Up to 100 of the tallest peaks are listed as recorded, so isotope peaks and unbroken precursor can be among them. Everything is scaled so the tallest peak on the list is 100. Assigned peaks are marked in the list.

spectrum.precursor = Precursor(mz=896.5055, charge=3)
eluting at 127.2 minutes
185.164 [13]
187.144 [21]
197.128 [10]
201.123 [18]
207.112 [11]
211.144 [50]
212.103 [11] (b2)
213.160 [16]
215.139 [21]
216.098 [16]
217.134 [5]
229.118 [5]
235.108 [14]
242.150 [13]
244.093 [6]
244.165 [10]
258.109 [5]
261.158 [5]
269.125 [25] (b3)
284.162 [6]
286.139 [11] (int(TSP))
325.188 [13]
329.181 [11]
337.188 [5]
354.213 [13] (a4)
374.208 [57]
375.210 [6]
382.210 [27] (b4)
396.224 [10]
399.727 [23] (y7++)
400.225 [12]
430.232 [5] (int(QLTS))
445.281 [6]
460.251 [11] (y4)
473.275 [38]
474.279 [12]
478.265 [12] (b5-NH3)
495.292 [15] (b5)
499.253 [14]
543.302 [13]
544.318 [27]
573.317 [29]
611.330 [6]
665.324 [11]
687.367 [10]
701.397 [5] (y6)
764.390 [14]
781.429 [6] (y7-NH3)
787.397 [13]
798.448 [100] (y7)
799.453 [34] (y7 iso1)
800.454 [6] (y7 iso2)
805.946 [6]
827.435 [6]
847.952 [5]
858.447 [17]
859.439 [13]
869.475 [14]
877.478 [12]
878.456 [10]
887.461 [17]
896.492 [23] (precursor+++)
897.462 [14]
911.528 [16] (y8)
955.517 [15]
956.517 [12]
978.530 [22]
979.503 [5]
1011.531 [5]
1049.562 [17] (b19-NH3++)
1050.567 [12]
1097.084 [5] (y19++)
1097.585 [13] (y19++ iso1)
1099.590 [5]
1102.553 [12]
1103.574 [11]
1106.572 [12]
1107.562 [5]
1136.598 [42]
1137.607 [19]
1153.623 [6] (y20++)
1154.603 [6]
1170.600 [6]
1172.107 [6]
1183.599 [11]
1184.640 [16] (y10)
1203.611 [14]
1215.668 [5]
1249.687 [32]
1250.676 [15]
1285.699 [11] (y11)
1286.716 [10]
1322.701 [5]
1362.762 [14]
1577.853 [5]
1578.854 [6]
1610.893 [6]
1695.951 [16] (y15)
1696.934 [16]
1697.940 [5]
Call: (+26.02)-QGGLLVNFHPSILTC(+57.02)LLPQLTSPR
P(correct): 90%
Precursor error: +11.8 ppm
Matched intensity: 30%
Cleavages seen: 11 of 23
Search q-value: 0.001
Order taken from the database: Q1-G2, V6-H9, P10-L13, C15-L16, Q19-L20, T21-R24

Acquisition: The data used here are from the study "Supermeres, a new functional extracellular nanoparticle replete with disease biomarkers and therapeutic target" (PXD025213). Material from Homo sapiens was analysed. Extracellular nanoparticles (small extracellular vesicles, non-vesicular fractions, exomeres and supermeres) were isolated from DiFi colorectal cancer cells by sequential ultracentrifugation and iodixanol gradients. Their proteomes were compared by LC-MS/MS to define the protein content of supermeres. Proteolysis: trypsin. Instrument and fragmentation method: Q Exactive Plus, HCD.